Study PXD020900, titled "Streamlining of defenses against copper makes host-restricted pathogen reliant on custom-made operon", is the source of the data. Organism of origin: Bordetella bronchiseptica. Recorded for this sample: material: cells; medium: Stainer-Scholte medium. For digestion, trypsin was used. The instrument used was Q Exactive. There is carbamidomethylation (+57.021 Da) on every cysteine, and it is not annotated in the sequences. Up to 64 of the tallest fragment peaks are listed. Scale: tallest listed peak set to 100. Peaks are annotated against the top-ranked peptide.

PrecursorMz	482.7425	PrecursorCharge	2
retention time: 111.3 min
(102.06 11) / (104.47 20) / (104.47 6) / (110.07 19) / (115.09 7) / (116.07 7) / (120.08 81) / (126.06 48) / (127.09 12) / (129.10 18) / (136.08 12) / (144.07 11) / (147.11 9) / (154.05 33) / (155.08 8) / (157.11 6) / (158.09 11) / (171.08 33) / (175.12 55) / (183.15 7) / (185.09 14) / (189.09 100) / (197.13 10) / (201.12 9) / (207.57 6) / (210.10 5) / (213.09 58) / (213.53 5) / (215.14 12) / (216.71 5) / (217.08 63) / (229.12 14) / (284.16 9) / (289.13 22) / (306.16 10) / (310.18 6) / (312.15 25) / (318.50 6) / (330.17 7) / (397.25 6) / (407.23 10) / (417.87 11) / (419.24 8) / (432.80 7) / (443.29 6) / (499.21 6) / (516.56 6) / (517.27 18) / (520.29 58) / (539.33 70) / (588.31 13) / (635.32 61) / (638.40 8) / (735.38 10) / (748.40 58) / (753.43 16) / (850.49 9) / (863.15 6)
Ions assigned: 175.12 = y(1) +R, 306.16 = y(2) +M, 419.24 = y(3) +L, 520.29 = y(4) +T, 635.32 = y(5) +D, 748.40 = y(6) +I, 217.08 = b(2) +SE, 330.17 = b(3) +I, 157.11 = y(1)-H2O, 158.09 = y(1)-NH3, 289.13 = y(2)-NH3, 312.15 = b(3)-H2O, 189.09 = a(2), 197.13 = internal TL-H2O, 201.12 = internal ID-CO, 215.14 = internal TL, 229.12 = internal ID, 102.06 = Imm-E
Sequences that fit:
1. SEIDTLMR	99%
Mass error: +0.9 ppm; Bond coverage: 6 of 7; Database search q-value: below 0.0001; Protein match: Carbohydrate kinase (BB4386, A0A0H3LQU6); Species: Bordetella bronchiseptica; Observed mass: 963.470 Da; Order taken from the database: S1-E2